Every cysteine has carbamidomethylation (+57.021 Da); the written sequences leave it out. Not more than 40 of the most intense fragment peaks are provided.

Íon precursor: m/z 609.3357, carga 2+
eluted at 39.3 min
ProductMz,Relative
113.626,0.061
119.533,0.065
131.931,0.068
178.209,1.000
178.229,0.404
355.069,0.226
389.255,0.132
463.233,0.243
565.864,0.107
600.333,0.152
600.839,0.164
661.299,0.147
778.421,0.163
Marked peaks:
- y2 +K(+114.04)K, 389.255
- y5 +FQN, 778.421
- p-H2O++, 600.333
- p-H2O++ iso1, 600.839
Top candidate: QPTIFQNK(+114.04)K
Posterior probability: 0.85
Runners-up: QPTIFQNKK(+114.04), probability 0.05
The peaks do not settle the modification site.
Modified residues: a diglycine remnant of ubiquitin on K8 | Formula: C54H88N16O16 | Monoisotopic mass: 1216.6564 Da | Precursor error: +0.4 ppm | Explained intensity: 21% | Backbone bonds with an ion: 2 of 8 | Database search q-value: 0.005 | Protein's organism: Homo sapiens

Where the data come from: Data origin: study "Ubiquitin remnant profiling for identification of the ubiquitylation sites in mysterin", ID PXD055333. In terms of species, the sample is from Homo sapiens. Protease for the digest: trypsin. Instrument and fragmentation method: Orbitrap Fusion Lumos, HCD.